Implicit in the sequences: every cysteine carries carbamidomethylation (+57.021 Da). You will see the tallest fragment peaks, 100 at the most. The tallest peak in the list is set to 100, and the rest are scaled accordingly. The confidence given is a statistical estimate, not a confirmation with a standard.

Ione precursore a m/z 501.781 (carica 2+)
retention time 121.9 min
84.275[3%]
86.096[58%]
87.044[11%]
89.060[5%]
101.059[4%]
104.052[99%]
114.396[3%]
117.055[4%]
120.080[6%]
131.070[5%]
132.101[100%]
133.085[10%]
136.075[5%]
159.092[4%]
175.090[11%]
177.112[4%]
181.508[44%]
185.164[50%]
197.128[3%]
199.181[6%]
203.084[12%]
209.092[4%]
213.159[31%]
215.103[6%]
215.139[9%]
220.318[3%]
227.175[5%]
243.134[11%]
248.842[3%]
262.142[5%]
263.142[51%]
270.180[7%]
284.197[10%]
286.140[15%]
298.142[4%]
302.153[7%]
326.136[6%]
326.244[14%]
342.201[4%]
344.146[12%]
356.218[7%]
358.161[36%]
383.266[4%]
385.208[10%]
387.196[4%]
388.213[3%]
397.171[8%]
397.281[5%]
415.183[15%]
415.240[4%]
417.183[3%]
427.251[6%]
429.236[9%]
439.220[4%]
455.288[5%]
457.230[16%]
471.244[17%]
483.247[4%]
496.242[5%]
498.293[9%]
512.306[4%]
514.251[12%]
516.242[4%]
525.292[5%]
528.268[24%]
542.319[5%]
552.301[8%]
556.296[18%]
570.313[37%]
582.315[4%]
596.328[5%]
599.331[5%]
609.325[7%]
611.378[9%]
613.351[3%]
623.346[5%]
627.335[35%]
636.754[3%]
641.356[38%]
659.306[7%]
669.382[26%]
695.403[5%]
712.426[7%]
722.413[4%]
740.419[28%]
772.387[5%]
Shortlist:
1. VILEDVAML | confident
PTMs: none
Calculated mass: 1001.5467 Da
Explained intensity: 64%
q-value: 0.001
Organism: Homo sapiens
Precursor neutral mass: 1001.547 Da
Specificity: one end was not made by the enzyme
Residues whose order the peaks leave open: V1-I2
Ions assigned: 132.10 y1, 263.14 y2, 213.16 b2, 326.24 b3, 455.29 b4, 570.31 b5, 669.38 b6, 740.42 b7, 415.24 y4-H2O, 659.31 y6-H2O, 772.39 y7-H2O, 552.30 b5-H2O, 722.41 b7-H2O, 185.16 a2, 542.32 a5, 712.43 a7, 175.09 internal AM-CO, 199.18 internal IL-CO, 203.08 internal AM, 215.10 internal DV, 215.14 internal LE-CO, 227.18 internal IL, 243.13 internal LE, 286.14 internal DVA, 302.15 internal VAM, 326.14 internal EDV-H2O, 344.15 internal EDV, 356.22 internal ILE, 358.16 internal LED, 415.18 internal EDVA, 417.18 internal DVAM, 457.23 internal LEDV, 471.24 internal ILED, 86.10 imm(L/I), 104.05 imm(M)

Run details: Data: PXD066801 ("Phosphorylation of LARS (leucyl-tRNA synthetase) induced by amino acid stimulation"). Organism: Homo sapiens. Digestion protease: trypsin. The mass spectrometer was Orbitrap Eclipse.